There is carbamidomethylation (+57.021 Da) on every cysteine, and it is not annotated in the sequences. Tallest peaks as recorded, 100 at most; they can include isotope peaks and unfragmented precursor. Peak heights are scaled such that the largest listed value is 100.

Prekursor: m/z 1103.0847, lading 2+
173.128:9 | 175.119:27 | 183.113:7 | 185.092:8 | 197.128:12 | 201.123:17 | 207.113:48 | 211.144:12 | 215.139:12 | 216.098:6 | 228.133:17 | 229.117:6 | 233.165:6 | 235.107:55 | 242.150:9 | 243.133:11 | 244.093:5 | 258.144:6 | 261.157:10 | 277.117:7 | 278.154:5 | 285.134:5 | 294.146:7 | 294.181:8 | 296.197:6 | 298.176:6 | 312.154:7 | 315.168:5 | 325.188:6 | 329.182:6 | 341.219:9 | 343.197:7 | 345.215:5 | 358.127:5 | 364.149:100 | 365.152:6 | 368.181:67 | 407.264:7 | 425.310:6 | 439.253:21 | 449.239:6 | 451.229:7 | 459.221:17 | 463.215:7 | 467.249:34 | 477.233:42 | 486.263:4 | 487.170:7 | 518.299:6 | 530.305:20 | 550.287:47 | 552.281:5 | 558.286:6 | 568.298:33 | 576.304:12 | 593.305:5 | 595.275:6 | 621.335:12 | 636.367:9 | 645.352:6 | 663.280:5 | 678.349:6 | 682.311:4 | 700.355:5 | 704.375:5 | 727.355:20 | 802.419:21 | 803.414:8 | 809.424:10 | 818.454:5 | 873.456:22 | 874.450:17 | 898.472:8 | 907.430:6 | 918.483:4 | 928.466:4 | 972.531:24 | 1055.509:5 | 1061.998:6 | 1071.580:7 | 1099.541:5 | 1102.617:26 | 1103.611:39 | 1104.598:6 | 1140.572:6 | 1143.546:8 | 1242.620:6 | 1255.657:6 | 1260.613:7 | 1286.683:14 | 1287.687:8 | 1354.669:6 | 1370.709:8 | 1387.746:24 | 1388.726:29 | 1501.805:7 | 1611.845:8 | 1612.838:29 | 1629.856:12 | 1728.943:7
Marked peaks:
- 207.113: a2
- 228.133: int. VAG
- 235.107: b2
- 325.188: int. QIT-H2O
- 329.182: int. VAGT
- 341.219: int. IVQ
- 343.197: int. QIT
- 364.149: b3
- 365.152: b3 isotope
- 449.239: a4
- 459.221: b4-H2O
- 477.233: b4
- 530.305: y4
- 558.286: b5-H2O
- 576.304: b5
- 704.375: b6
- 802.419: y7
- 873.456: y8
- 918.483: b8
- 972.531: y9
- 1071.580: y10
- 1370.709: y13-H2O
- 1388.726: y13
- 1501.805: y14
- 1611.845: y15-H2O
- 1612.838: y15-NH3
- 1629.856: y15
- 1728.943: y16
Top candidate: SFEIVQITSQ(deam)VVAGTNHFVK
Assignment confidence: 0.55
Also possible: SFEIVQ(deam)ITSQVVAGTNHFVK - 0.10; something else - 0.35
Localization is not certain.
Observed mass: 2204.155 Da

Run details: The material is from Schistosoma mansoni. Sample conditions: material: male posterior third (back end); time: adult, 45 days after mouse infection; sex: male. Enzyme used for proteolysis: trypsin.